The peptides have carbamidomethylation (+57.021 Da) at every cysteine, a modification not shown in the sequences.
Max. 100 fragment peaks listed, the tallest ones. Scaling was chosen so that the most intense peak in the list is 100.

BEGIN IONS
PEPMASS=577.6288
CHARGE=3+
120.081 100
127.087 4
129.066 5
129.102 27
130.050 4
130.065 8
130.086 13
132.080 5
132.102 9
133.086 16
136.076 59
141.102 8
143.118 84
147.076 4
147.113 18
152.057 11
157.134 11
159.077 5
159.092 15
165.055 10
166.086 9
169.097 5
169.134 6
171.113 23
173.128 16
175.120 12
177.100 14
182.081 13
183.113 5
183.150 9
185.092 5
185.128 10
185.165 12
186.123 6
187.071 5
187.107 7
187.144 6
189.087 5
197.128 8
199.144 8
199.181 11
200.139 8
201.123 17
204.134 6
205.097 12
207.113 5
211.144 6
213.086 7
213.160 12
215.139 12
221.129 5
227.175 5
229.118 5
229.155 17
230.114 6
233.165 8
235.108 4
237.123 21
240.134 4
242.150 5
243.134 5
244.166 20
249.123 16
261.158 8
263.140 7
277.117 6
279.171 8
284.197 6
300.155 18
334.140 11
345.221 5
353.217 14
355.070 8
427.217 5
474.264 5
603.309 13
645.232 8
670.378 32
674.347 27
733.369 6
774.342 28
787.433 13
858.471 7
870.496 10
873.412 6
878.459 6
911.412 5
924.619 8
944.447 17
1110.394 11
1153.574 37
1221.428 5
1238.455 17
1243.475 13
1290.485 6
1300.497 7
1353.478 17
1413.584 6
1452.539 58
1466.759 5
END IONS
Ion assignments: y1 +R (175.120), y3 +LG (345.221), y4 +E (474.264), y5 +E (603.309), y6 +A (674.347), y7 +I (787.433), y8 +A (858.471), b6 (774.342), b7 +V (873.412), b8 +A (944.447), Imm-F (120.081)
Peptide: RDFPEEVAIAEELGR, probability 0.99
Modified residues: none; Precursor error: +0.6 ppm; Intensity explained: 18%; Bond coverage: 8 of 14; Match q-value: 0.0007; From protein: Pro-glucagon (Gcg, P55095); Order not fixed by the main ion series: R1-E6, L13-G14

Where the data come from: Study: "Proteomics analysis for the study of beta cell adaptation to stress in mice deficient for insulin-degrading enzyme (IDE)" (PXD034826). Sample organism: Mus musculus. Sample conditions: strain: NOD; material: pancreatic islets. The protein sample was treated with trypsin for digestion. These spectra were measured on timsTOF. Processing: isotope clusters collapsed and converted to charge 1; other peaks left as measured.